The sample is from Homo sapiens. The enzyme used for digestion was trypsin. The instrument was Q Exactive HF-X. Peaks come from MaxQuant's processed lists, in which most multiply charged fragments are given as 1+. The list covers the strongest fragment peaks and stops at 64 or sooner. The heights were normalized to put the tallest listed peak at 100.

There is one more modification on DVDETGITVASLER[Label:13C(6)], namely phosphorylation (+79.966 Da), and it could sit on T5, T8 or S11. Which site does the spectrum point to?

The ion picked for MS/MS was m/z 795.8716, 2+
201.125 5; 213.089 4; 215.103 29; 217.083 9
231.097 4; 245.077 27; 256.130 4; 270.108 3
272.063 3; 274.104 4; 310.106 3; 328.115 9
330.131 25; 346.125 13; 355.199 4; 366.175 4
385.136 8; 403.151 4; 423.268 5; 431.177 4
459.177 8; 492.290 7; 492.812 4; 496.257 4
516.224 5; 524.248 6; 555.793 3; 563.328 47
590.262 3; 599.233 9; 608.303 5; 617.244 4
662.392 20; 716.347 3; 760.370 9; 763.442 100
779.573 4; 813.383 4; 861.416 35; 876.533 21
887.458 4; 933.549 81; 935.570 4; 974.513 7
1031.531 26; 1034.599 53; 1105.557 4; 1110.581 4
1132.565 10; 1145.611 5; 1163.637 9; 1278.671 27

The modification is located at S11, i.e. DVDETGITVAS[Phospho]LER[Label:13C(6)]. Compatible with y4 at 590.262 and y6 at 760.370: S11. Not compatible: T8. y6 at 760.370, y7 at 861.416 and y9 at 1031.531 will fit S11 but will not fit T5.

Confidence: 0.99
Explained peaks: 201.125 int TV; 213.089 int ET-H2O; 215.103 b2; 217.083 int DE-CO; 231.097 int ET; 245.077 int DE; 328.115 int DET-H2O; 330.131 b3; 346.125 int DET; 423.268 y3; 431.177 a4; 459.177 b4; 492.290 y4-H3PO4; 563.328 y5-H3PO4; 590.262 y4; 599.233 b6-H2O; 617.244 b6; 662.392 y6-H3PO4; 760.370 y6; 763.442 y7-H3PO4; 861.416 y7; 876.533 y8-H3PO4; 933.549 y9-H3PO4; 974.513 y8; 1031.531 y9; 1034.599 y10-H3PO4; 1132.565 y10; 1163.637 y11-H3PO4; 1278.671 y12-H3PO4